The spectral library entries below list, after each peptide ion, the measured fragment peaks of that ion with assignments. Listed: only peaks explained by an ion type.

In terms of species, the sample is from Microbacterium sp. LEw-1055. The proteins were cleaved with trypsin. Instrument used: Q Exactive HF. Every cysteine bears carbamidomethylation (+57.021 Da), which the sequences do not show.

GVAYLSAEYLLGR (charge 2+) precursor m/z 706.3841
129.102 | 789 (a2+)
136.076 | 957 (imm Y)
143.118 | 134 (VA-CO internal)
157.097 | 868 (b2+)
158.092 | 50 (y1-NH3+)
159.077 | 33 (SA internal)
171.112 | 53 (VA internal)
175.118 | 218 (y1+)
183.113 | 173 (LS-H2O internal)
201.123 | 31 (LS internal)
207.113 | 378 (AY-CO internal)
215.114 | 36 (y2-NH3+)
228.134 | 712 (b3+)
232.141 | 188 (y2+)
235.107 | 241 (AY internal)
249.160 | 160 (YL-CO internal)
277.154 | 46 (YL internal)
288.118 | 40 (SAE internal)
345.223 | 100 (y3+)
451.183 | 31 (SAEY internal)
458.307 | 95 (y4+)
621.370 | 238 (y5+)
750.411 | 138 (y6+)
821.453 | 293 (y7+)
908.481 | 999 (y8+)
1021.568 | 546 (y9+)
1184.625 | 138 (y10+)
1255.659 | 105 (y11+)
Confidence: confident, 99%

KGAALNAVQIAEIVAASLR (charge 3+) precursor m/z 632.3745
157.133 | 83 (AL-CO internal)
158.093 | 214 (y1-NH3+)
173.129 | 95 (SL-CO internal)
175.119 | 579 (y1+)
185.128 | 91 (AL internal)
185.165 | 92 (IV-CO internal)
201.087 | 327 (AE internal)
201.122 | 65 (SL internal)
213.160 | 64 (IV internal)
228.134 | 65 (LN internal)
288.204 | 64 (y2+)
314.171 | 107 (IAE internal)
375.235 | 122 (y3+)
446.273 | 550 (y4+)
517.310 | 999 (y5+)
555.325 | 103 (b6+)
616.378 | 799 (y6+)
626.365 | 616 (b7+)
725.431 | 389 (b8+)
729.459 | 435 (y7+)
853.490 | 733 (b9+)
858.502 | 578 (y8+)
929.540 | 472 (y9+)
966.574 | 90 (b10+)
1042.618 | 243 (y10+)
1166.649 | 321 (b12+)
Confidence: confident, 99%

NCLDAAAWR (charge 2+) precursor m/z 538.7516
86.097 | 999 (imm L/I)
87.056 | 342 (a1+)
88.040 | 356 (imm D)
133.043 | 153 (imm C(cam))
158.092 | 293 (y1-NH3+)
159.092 | 162 (imm W)
175.119 | 551 (y1+)
247.085 | 101 (a2+)
258.054 | 97 (b2-NH3+)
275.079 | 623 (b2+)
344.172 | 180 (y2-NH3+)
503.269 | 139 (y4+)
574.309 | 594 (y5+)
689.336 | 896 (y6+)
802.418 | 170 (y7+)
Confidence: confident, 99%

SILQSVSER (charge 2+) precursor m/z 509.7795
72.081 | 143 (imm V)
86.097 | 999 (imm L/I)
173.128 | 449 (a2+)
175.120 | 215 (y1+)
201.123 | 101 (b2+)
577.291 | 142 (y5+)
705.359 | 45 (y6+)
818.433 | 40 (y7+)
Confidence: confident, 99%